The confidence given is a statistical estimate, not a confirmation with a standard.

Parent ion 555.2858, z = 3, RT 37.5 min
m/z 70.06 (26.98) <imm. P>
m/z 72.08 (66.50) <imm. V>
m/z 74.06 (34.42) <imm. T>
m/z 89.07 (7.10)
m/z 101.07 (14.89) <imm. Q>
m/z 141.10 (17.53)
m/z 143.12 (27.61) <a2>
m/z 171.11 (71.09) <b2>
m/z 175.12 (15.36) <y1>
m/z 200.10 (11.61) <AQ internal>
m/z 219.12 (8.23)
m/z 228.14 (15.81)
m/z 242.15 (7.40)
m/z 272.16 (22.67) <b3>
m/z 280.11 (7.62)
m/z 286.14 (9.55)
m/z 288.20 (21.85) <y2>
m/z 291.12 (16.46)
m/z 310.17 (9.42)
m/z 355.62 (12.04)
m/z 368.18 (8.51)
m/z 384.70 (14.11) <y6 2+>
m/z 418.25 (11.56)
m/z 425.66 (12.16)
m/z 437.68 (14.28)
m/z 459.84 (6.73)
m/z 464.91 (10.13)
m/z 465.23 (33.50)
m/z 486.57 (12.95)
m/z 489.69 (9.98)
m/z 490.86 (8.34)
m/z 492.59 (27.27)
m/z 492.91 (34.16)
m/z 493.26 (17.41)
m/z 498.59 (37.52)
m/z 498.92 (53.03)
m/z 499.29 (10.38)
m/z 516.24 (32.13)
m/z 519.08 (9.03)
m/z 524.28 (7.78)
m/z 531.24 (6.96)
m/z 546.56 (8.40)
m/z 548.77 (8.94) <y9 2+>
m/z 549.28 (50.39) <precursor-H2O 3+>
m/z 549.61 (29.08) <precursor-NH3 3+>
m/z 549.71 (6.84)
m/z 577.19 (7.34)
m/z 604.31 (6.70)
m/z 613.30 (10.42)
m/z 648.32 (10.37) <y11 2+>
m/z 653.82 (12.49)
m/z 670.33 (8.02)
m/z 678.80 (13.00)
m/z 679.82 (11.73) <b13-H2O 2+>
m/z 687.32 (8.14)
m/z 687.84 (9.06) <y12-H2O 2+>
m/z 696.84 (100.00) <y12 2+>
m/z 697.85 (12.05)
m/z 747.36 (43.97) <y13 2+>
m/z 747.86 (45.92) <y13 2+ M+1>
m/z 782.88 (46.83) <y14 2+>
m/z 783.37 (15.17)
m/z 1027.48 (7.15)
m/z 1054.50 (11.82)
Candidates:
1) VATPAQAQEVHDELR	almost certain, 99%
Modifications: none; Theoretical neutral mass: 1662.8325 Da; Error: +1.8 ppm; Backbone bonds with an ion: 8 of 14; Neutral mass: 1662.836 Da

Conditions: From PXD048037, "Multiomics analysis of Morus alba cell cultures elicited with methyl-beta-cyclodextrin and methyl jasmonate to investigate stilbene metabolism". The sample is from Morus alba. Recorded for this sample: material: suspension culture cells; extract: total protein, phenol extraction, tryptic digest. Proteolysis was carried out with trypsin. MS2 spectra: CID, acquired on 6550 iFunnel Q-TOF LC/MS.